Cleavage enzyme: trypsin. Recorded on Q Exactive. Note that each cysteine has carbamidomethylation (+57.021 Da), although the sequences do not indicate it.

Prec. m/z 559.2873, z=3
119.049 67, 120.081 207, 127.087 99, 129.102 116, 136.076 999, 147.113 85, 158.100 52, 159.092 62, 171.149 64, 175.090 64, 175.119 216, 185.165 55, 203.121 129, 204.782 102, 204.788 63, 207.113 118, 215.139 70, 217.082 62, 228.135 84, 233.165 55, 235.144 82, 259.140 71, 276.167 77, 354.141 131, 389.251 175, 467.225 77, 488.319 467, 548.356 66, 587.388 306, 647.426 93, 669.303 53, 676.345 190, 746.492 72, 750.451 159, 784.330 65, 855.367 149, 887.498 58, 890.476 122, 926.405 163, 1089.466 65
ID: TDHIMADAAYVVLTR
Reliability: 0.99
Modified residues: none | Elemental formula: C73H118N20O23S | Calculated mass: 1674.8399 Da | Error: +0.1 ppm | Bonds covered: 12 of 14 | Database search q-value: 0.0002 | Stretches of unproven order: T1-D2, M5-A6
Peak assignments:
119.049 67 "unassigned", 120.081 207 "unassigned", 127.087 99 "unassigned", 129.102 116 "unassigned", 136.076 999 "immonium Y", 147.113 85 "unassigned", 158.100 52 "unassigned", 159.092 62 "unassigned", 171.149 64 "unassigned", 175.090 64 "unassigned", 175.119 216 "y1", 185.165 55 "unassigned", 203.121 129 "unassigned", 204.782 102 "unassigned", 204.788 63 "unassigned", 207.113 118 "unassigned", 215.139 70 "internal LT", 217.082 62 "b2", 228.135 84 "unassigned", 233.165 55 "unassigned", 235.144 82 "unassigned", 259.140 71 "y2-NH3", 276.167 77 "y2", 354.141 131 "b3", 389.251 175 "y3", 467.225 77 "b4", 488.319 467 "y4", 548.356 66 "unassigned", 587.388 306 "y5", 647.426 93 "unassigned", 669.303 53 "b6", 676.345 190 "unassigned", 746.492 72 "unassigned", 750.451 159 "y6", 784.330 65 "b7", 855.367 149 "b8", 887.498 58 "unassigned", 890.476 122 "unassigned", 926.405 163 "b9", 1089.466 65 "b10"